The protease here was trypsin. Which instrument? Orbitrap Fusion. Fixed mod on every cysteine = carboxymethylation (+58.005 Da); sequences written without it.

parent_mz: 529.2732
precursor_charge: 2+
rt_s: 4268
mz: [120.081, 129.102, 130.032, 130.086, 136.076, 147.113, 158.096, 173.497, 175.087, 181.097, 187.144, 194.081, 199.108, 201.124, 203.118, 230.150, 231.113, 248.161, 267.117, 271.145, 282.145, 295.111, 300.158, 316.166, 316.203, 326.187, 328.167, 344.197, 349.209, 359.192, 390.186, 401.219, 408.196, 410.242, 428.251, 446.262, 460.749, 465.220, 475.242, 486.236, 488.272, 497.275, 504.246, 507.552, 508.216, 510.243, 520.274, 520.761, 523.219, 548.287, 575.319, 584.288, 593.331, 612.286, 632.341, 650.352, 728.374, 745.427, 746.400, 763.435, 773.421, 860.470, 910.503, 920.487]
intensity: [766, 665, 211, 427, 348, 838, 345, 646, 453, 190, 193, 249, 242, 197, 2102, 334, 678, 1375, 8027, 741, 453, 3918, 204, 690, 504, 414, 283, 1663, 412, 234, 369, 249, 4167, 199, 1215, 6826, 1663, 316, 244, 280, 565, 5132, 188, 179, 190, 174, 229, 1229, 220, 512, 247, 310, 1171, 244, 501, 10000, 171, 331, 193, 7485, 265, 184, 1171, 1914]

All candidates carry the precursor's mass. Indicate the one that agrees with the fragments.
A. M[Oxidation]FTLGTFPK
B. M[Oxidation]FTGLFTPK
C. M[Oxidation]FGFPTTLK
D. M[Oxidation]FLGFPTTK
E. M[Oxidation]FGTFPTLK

D fits best. Matching the b and y ions to the spectrum gives 4 for A, 4 for B, 4 for C, 12 for D and 4 for E.

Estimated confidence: 0.99
Annotation: 120.081 = immonium F, 129.102 = y1-H2O+, 130.086 = y1-NH3+, 147.113 = y1+, 181.097 = int. PT-H2O, 199.108 = int. PT, 230.150 = y2-H2O+, 231.113 = b2-CH4SO+, 248.161 = y2+, 267.117 = a2+, 282.145 = int. PTT-H2O, 295.111 = b2+, 300.158 = int. PTT, 344.197 = b3-CH4SO+, 349.209 = y3+, 390.186 = b3-H2O+, 401.219 = b4-CH4SO+, 408.196 = b3+, 428.251 = y4-H2O+, 446.262 = y4+, 465.220 = b4+, 497.275 = parent-CH4SO++, 520.274 = parent-H2O++, 520.761 = parent-NH3++, 548.287 = b5-CH4SO+, 575.319 = y5-H2O+, 584.288 = a5+, 593.331 = y5+, 612.286 = b5+, 632.341 = y6-H2O+, 650.352 = y6+, 745.427 = y7-H2O+, 763.435 = y7+, 910.503 = y8+